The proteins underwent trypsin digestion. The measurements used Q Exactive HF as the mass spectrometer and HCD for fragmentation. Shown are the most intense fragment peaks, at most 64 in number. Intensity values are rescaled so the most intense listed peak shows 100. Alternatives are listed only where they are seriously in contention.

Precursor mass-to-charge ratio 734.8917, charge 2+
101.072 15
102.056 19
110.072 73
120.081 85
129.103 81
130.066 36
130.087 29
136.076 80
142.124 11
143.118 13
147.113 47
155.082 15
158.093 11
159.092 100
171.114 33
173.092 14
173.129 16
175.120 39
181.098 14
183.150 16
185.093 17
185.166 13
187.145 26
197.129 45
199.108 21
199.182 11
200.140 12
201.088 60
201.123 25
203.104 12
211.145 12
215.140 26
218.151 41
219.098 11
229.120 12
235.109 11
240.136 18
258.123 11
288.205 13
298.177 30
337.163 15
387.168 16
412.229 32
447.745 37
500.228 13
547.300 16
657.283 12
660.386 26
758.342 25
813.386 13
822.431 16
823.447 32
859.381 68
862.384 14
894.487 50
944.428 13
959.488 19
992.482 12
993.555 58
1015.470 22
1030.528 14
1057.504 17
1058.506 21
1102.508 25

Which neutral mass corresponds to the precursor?
1467.769 Da, from (m/z − 1.00728) × 2.

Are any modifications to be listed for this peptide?
The answer is no.

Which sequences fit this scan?
GHAAPILYAVWAEA
Chance of being right: 99%
Close rivals: none in contention

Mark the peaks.
ion	m/z
immonium W	159.092
immonium Y	136.076
immonium H	110.072
y2-H2O	201.088
b10	993.555
b9	894.487
b9^2	447.745
b8	823.447
b8^2	412.229
b7	660.386
immonium E	102.056
internal AAP	240.136
internal WAE	387.168
b6	547.300
b4	337.163
y2	219.098

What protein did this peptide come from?
Transketolase (TKT, P29401), residues 76 to 89.

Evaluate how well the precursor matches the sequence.
Calculated m/z 734.8828 implies an error of +12.1 ppm.

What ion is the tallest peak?
The peak at m/z 159.092 comes from immonium W, that is, the immonium ion of tryptophan.